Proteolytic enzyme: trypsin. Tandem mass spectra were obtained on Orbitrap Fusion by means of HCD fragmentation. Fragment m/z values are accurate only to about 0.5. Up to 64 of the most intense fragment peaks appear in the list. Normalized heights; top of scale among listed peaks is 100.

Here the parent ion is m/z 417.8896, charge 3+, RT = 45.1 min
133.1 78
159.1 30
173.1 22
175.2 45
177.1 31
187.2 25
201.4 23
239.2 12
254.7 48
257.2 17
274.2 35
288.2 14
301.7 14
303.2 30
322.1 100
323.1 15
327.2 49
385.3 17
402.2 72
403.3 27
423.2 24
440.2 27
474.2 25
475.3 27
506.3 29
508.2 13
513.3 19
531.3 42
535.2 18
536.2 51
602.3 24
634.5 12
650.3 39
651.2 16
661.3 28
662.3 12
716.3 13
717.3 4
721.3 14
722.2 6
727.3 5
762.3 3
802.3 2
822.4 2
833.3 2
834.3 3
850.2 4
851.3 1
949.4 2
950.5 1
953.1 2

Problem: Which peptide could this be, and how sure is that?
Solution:
1. WSVTQNLTFR (99%)

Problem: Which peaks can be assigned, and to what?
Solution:
Imm-W: 159.1
y1: 175.2
b3^2: 187.2
b2: 274.2
b5^2: 301.7
y2: 322.1
y3: 423.2
y7^2: 440.2
b4: 474.2
y4: 536.2
b5: 602.3
y5: 650.3
y5 M+1: 651.2
b6: 716.3
b6 M+1: 717.3

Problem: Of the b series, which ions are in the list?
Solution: b2, b3, b4, b5 and b6.